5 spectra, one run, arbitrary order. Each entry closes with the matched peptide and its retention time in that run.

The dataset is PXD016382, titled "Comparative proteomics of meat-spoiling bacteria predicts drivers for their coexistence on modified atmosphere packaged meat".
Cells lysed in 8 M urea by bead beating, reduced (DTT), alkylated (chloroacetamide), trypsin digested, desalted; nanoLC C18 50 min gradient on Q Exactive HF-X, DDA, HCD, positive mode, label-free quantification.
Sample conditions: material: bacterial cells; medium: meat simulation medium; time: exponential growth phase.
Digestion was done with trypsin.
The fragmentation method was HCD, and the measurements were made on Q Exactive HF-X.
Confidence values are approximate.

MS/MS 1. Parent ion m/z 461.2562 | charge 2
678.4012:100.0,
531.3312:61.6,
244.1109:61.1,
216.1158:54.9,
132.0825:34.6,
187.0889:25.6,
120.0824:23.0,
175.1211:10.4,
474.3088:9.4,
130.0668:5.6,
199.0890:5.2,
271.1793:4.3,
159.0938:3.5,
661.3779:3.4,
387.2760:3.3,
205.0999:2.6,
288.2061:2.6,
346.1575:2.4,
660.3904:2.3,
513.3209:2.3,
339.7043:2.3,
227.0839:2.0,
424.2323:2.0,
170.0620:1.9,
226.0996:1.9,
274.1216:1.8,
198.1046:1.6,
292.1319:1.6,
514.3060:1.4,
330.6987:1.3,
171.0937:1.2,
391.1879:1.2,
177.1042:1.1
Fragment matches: 175.1211 y1; 288.2061 y2; 387.2760 y3; 474.3088 y4; 531.3312 y5; 678.4012 y6; 339.7043 y6++; 244.1109 b2; 271.1793 y2-NH3; 513.3209 y5-H2O; 514.3060 y5-NH3; 660.3904 y6-H2O; 661.3779 y6-NH3; 330.6987 y6-H2O++; 424.2323 y7-NH3++; 226.0996 b2-H2O; 216.1158 a2; 177.1042 int FG-CO; 205.0999 int FG; 274.1216 int FGS-H2O; 292.1319 int FGS; 120.0824 imm F; 159.0938 imm W
Assignment: GWFGSVLR - firm
Recorded at 53.8 min

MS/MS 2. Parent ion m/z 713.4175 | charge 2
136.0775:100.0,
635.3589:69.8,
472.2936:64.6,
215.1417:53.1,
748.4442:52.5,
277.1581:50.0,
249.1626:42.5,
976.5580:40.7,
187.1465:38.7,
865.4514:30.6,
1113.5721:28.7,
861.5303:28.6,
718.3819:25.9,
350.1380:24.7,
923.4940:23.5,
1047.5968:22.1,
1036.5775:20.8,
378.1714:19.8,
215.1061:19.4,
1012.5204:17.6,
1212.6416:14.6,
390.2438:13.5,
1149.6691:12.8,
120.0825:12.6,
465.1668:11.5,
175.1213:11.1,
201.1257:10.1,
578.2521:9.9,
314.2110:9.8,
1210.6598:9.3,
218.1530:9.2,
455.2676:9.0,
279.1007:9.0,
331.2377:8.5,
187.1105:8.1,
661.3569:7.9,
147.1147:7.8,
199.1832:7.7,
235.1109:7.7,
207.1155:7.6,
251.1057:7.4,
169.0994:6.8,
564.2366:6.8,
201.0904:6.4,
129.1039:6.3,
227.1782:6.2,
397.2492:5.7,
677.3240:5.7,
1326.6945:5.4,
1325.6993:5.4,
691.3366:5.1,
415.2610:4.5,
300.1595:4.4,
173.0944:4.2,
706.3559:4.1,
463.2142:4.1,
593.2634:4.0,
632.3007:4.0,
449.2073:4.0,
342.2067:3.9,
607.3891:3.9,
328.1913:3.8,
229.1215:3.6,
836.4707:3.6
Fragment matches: 147.1147 y1; 218.1530 y2; 331.2377 y3; 607.3891 y5; 923.4940 y8; 1036.5775 y9; 1149.6691 y10; 277.1581 b2; 390.2438 b3; 129.1039 y1-H2O; 201.1257 y2-NH3; 314.2110 y3-NH3; 249.1626 a2; 136.0775 imm Y
Assignment: LYLLSNDYLIAK - good
Looks chimeric with: VDYADLLYPSIR (2+, m/z 712.89): 175.1213 y1; 215.1061 b2; 378.1714 b3; 449.2073 b4; 472.2936 y4; 564.2366 b5; 635.3589 y5; 677.3240 b6; 748.4442 y6; 861.5303 y7; 976.5580 y8; 1047.5968 y9; 1210.6598 y10; 1325.6993 y11
Recorded at 57.4 min

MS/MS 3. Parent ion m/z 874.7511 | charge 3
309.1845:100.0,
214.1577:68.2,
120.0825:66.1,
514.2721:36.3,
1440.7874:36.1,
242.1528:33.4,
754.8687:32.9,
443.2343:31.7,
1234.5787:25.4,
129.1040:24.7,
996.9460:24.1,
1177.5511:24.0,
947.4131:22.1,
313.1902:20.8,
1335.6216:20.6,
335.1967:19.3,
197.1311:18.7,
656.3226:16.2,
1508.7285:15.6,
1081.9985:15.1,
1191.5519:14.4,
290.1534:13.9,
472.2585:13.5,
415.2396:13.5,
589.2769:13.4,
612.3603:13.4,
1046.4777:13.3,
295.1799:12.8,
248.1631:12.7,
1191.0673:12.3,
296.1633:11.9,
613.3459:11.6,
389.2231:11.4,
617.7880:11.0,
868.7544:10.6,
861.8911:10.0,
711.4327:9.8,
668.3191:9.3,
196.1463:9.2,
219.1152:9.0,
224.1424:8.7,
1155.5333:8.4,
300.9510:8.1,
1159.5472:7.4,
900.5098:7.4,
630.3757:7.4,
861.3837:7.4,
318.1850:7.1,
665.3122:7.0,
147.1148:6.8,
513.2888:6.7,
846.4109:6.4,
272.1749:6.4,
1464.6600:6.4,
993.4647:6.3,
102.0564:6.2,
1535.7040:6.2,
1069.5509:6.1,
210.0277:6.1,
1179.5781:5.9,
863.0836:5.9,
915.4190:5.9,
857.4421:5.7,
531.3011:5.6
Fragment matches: 147.1148 y1; 248.1631 y2; 335.1967 y3; 472.2585 y4; 846.4109 y7; 993.4647 y8; 1177.5511 y10; 589.2769 y10++; 1234.5787 y11; 617.7880 y11++; 1335.6216 y12; 668.3191 y12++; 1464.6600 y13; 1535.7040 y14; 861.3837 y16++; 947.4131 y18++; 996.9460 y19++; 1046.4777 y20++; 1081.9985 y21++; 1155.5333 y22++; 1191.0673 y23++; 242.1528 b2; 313.1902 b3; 531.3011 b5; 630.3757 b6; 129.1040 y1-H2O; 1159.5472 y10-H2O; 224.1424 b2-H2O; 295.1799 b3-H2O; 296.1633 b3-NH3; 443.2343 b4-NH3; 513.2888 b5-H2O; 514.2721 b5-NH3; 612.3603 b6-H2O; 613.3459 b6-NH3; 711.4327 b7-H2O; 1069.5509 b11-H2O; 214.1577 a2; 868.7544 parent-H2O+++; 219.1152 int AF; 290.1534 int AFA; 318.1850 int FAV; 389.2231 int AFAV; 102.0564 imm E; 120.0825 imm F; 861.8911 y16++ isotope
Assignment: QIAFAVVGDGEAETGPSM(+15.99)TSWHSTK - firm
Recorded at 48.2 min

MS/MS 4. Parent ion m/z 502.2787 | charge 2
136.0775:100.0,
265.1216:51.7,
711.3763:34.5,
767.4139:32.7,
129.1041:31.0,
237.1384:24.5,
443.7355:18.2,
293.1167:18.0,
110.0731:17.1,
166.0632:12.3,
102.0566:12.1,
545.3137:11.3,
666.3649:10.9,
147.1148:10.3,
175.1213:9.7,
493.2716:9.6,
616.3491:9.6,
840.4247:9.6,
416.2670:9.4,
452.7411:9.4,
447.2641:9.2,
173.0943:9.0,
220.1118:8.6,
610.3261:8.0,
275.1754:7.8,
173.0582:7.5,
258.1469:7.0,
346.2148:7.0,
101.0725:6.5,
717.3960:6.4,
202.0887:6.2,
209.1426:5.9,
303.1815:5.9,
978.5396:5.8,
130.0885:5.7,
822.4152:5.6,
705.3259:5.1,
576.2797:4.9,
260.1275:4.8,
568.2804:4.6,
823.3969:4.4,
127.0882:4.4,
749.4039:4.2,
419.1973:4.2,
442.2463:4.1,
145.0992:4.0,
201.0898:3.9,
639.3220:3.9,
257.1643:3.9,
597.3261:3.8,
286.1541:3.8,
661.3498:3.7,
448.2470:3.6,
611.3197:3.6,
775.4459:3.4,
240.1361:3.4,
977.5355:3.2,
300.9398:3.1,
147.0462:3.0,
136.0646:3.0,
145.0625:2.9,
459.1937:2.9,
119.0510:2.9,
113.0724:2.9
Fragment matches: 175.1213 y1; 303.1815 y2; 416.2670 y3; 666.3649 y5; 767.4139 y6; 452.7411 y7++; 237.1384 b2; 286.1541 y2-NH3; 749.4039 y6-H2O; 443.7355 y7-H2O++; 209.1426 a2; 493.2716 parent-H2O++; 101.0725 imm Q; 110.0731 imm H; 136.0775 imm Y
Assignment: VHTSYLQR - firm
Looks chimeric with: YETYTAQK (2+, m/z 502.24): 147.1148 y1; 275.1754 y2; 293.1167 b2; 346.2148 y3; 447.2641 y4; 610.3261 y5; 711.3763 y6; 840.4247 y7
Recorded at 27.3 min

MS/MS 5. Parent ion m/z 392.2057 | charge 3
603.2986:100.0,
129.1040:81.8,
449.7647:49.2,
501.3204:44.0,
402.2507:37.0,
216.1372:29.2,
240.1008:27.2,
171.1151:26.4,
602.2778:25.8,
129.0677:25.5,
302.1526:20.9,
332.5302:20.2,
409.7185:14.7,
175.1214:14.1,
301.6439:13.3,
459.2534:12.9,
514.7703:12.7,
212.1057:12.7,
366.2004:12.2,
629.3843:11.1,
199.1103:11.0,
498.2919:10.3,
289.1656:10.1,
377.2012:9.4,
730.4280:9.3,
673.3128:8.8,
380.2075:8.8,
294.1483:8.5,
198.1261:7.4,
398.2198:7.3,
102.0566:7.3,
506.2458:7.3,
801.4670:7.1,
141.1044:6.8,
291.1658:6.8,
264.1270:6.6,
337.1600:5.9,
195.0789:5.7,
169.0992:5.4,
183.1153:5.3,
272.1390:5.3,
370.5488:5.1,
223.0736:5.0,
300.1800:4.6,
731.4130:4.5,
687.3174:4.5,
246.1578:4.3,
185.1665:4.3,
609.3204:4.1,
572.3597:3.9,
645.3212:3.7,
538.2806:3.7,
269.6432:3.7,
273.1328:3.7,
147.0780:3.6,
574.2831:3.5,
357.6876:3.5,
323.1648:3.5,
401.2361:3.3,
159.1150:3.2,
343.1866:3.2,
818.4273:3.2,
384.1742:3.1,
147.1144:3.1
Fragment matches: 175.1214 y1; 246.1578 y2; 377.2012 y3; 506.2458 y4; 603.2986 y5; 302.1526 y5++; 366.2004 y6++; 818.4273 y7; 409.7185 y7++; 459.2534 y8++; 357.6876 y6-NH3++; 514.7703 y9-NH3++; 240.1008 b2-H2O; 102.0566 a1
Assignment: EQVSKPEMAR - firm
Looks chimeric with: RPGSM(+15.99)GAVINR (3+, m/z 391.88): 289.1656 y2; 398.2198 b4; 402.2507 y3; 501.3204 y4; 572.3597 y5; 602.2778 b6; 629.3843 y6; 673.3128 b7
Recorded at 25.2 min